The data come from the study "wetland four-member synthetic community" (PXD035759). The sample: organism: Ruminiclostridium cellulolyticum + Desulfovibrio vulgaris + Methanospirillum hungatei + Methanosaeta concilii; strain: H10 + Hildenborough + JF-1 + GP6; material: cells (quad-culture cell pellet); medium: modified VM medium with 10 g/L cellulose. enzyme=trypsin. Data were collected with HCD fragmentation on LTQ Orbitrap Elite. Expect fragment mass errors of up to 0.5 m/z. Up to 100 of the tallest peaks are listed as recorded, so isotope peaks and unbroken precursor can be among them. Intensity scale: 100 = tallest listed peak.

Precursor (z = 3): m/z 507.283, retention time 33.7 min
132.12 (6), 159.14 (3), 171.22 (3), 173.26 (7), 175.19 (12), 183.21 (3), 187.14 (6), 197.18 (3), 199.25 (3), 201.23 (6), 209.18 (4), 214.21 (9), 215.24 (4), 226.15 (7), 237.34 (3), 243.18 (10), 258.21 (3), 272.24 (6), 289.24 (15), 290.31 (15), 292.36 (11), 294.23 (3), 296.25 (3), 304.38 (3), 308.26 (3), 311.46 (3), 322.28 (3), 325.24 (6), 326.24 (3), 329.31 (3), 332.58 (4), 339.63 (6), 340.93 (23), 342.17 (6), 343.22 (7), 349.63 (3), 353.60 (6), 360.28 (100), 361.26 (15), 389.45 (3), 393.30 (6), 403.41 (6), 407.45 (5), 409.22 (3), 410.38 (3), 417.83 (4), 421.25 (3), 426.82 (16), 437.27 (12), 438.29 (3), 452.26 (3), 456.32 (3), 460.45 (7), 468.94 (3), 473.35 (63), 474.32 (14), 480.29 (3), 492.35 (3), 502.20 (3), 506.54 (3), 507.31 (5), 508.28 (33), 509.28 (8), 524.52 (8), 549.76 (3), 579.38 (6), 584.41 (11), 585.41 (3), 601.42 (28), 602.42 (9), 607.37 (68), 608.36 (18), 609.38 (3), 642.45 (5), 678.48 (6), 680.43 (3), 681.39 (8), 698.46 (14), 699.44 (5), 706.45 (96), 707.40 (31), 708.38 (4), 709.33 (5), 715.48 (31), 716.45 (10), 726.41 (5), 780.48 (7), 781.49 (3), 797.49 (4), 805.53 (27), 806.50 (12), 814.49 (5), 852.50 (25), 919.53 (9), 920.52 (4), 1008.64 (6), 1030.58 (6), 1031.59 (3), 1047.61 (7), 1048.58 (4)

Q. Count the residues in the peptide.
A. The peptide has 14 residues.

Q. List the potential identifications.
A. DALHAVVVNQLANR
Estimated confidence: very strong, 99%
Also possible: nothing close

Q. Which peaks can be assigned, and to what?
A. a2 159.14, y1 175.19, b2 187.14, y2 289.24, y3-NH3 343.22, y3 360.28, y3 M+1 361.26, b4 437.27, b4 M+1 438.29, y4-NH3 456.32, y4 473.35, y4 M+1 474.32, y5-NH3 584.41, y5-NH3 M+1 585.41, y5 601.42, y5 M+1 602.42, b6 607.37, b6 M+1 608.36, y6-NH3 698.46, y6-NH3 M+1 699.44, b7 706.45, b7 M+1 707.40, y6 715.48, y6 M+1 716.45, b8 805.53, b8 M+1 806.50, y7 814.49, b9 919.53, b9 M+1 920.52, b10 1047.61, b10 M+1 1048.58

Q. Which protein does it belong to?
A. Large ribosomal subunit protein uL4 (rplD, B8I7Y0, Ruminiclostridium cellulolyticum), residues 31 to 44.